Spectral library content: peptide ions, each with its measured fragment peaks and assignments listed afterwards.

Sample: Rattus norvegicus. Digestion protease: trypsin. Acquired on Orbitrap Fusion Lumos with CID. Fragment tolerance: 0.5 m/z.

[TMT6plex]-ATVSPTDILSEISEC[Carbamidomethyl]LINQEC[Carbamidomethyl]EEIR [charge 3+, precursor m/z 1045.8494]
417.25 = 10 "y3"
501.37 = 26 "b3"
508.02 = 12 "b8^2+"
546.27 = 11 "y4"
564.51 = 25 "b9^2+"
588.34 = 16 "b4"
663.53 = 26
676.01 = 17
706.31 = 48 "y5"
707.38 = 18 "y5 13C"
729.17 = 67 "b12^2+"
732.37 = 10 "y11^2+"
772.74 = 22 "b13^2+"
828.31 = 25
835.34 = 42 "y6"
836.41 = 29 "y6 13C"
837.49 = 11
845.57 = 10
871.85 = 20
901.50 = 18 "b7"
916.77 = 11
917.56 = 15
928.28 = 46
929.02 = 16
963.50 = 35 "y7"
964.45 = 18 "y7 13C"
965.33 = 11
973.90 = 36 "b16^2+"
974.68 = 12
1014.47 = 22 "b8"
1016.99 = 10
1019.45 = 13
1028.38 = 10
1030.49 = 61 "b17^2+"
1060.41 = 27
1061.57 = 12
1077.50 = 100 "y8"
1078.47 = 70 "y8 13C"
1079.46 = 15
1127.73 = 28 "b9"
1128.66 = 28
1151.51 = 71 "b19^2+"
1152.19 = 21
1176.50 = 10
1190.68 = 16 "y9"
1191.61 = 14 "y9 13C"
1216.04 = 48 "b20^2+"
1216.80 = 27
1289.67 = 10
1296.19 = 13
1303.72 = 11 "y10"
1304.70 = 12 "y10 13C"
1343.76 = 26 "b11"
1344.88 = 25 "b11 13C"
1425.55 = 14
1456.89 = 50 "b12"
1457.86 = 51 "b12 13C"
1458.89 = 15
1463.65 = 11 "y11"
1464.72 = 13 "y11 13C"
1481.92 = 60
1672.91 = 25 "b14"
1673.97 = 40
1674.93 = 12
Reliability: 99%